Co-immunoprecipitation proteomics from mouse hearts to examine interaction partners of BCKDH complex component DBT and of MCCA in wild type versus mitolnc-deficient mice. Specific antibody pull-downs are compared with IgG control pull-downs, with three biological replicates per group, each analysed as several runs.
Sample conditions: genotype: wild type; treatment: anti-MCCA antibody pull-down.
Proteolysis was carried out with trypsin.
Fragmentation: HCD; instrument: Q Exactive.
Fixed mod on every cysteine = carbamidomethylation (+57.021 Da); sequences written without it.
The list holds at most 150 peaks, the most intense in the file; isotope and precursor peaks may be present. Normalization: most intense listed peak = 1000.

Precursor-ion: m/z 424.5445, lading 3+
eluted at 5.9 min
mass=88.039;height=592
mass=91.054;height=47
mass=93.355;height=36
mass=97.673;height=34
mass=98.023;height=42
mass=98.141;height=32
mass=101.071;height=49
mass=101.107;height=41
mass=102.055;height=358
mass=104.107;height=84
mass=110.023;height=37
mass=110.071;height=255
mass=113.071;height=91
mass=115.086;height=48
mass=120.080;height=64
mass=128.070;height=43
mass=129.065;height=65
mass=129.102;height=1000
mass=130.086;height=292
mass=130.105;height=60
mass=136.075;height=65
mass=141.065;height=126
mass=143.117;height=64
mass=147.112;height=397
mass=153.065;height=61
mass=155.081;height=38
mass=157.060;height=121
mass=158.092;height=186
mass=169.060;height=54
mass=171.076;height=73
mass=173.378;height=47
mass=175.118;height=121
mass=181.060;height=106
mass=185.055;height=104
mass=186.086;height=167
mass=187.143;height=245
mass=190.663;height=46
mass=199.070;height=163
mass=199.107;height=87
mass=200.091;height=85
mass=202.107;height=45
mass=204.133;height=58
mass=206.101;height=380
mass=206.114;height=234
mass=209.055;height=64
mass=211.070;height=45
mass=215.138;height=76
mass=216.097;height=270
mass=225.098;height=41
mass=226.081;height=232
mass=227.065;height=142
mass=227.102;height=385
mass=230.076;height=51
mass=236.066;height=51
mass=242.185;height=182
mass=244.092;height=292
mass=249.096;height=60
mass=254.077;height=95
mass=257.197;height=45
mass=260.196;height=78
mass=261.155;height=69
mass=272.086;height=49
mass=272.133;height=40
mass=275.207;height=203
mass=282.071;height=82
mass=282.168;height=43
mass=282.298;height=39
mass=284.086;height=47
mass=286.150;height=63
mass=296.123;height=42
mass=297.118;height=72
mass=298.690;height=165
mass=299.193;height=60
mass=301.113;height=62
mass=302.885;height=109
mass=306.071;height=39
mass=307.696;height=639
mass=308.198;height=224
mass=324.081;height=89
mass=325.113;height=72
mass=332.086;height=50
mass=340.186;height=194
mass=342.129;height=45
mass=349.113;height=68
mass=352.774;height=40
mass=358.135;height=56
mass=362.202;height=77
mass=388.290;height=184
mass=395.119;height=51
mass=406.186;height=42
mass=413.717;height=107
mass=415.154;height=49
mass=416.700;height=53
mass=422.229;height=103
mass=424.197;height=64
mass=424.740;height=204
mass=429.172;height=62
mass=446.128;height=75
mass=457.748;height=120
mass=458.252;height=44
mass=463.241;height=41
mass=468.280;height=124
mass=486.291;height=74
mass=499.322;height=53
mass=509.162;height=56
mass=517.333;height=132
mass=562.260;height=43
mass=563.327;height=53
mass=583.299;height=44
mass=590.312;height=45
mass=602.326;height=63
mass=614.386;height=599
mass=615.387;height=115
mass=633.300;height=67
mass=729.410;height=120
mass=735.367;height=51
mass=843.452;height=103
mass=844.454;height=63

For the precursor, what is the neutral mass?
1270.612 Da, calculated as (m/z − 1.00728) × 3.

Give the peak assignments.
y1 +K at 147.112 | y2 +K at 275.207 | y3 +L at 388.290 | y4 +E at 517.333 | y5 +P at 614.386 | y5^2+ at 307.696 | y6 +D at 729.410 | y7 +N at 843.452 | y7^2+ at 422.229 | y8^2+ +A at 457.748 | b2 +NE at 244.092 | b3 +N at 358.135 | b4 +A at 429.172 | y1-18 at 129.102 | y1-17 at 130.086 | y2-18 at 257.197 | y4-18 at 499.322 | y5-18^2+ at 298.690 | y7-17^2+ at 413.717 | b2-18 at 226.081 | b2-17 at 227.065 | a2 at 216.097 | internal-AND at 301.113 | internal-PEL at 340.186 | internal-DPE at 342.129 | internal-NAND at 415.154 | internal-PELK at 468.280 | imm(D) at 88.039 | imm(K) at 101.107 | imm(E) at 102.055 | y1-18 M+1 at 130.105 | y5-18^2+ M+1 at 299.193 | y5^2+ M+1 at 308.198 | y8^2+ M+1 at 458.252 | y5 M+1 at 615.387 | y7 M+1 at 844.454

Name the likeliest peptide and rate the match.
NENANDPELKK, probability 99%

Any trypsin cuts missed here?
After K10; 1 in total.

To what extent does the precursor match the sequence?
Since the calculated m/z is 424.5457, the error works out to -2.9 ppm.

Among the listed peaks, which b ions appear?
b2, b3 and b4.